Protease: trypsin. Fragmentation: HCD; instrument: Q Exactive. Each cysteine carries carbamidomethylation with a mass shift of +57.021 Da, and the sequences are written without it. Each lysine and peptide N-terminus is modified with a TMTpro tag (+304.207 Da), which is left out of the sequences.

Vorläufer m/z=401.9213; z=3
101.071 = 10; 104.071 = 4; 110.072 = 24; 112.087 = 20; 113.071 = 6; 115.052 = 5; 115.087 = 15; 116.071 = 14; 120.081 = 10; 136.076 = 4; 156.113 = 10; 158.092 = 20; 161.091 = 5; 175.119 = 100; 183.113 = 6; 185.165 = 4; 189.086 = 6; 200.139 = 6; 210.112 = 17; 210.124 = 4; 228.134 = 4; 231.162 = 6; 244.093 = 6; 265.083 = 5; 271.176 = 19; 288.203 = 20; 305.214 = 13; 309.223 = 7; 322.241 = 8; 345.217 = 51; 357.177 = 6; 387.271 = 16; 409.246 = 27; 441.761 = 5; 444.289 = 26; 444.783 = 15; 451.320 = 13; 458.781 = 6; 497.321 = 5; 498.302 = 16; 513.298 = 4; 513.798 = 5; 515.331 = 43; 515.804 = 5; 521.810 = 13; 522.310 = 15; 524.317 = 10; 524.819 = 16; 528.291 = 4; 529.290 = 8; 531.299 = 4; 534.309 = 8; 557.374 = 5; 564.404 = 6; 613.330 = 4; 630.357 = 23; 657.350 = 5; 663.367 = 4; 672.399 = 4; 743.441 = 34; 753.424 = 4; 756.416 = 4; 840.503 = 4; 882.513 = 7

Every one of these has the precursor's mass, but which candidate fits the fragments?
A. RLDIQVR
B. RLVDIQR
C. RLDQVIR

C, i.e. RLDQVIR. Matched b and y ions per candidate: 6 for A, 5 for B and 10 for C.

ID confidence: high
Explained peaks:
101.071: immonium Q
112.087: immonium R-NH3
158.092: y1-NH3
175.119: y1
200.139: int. QV-CO
228.134: int. QV
231.162: b1^2
244.093: int. DQ
271.176: y2-NH3
288.203: y2
305.214: whole tag
345.217: b3^2
357.177: int. LDQ
387.271: y3
409.246: b4^2
458.781: b5^2
497.321: y4-H2O
498.302: y4-NH3
515.331: y4
557.374: b2-NH3
613.330: y5-NH3
630.357: y5
672.399: b3-NH3
743.441: y6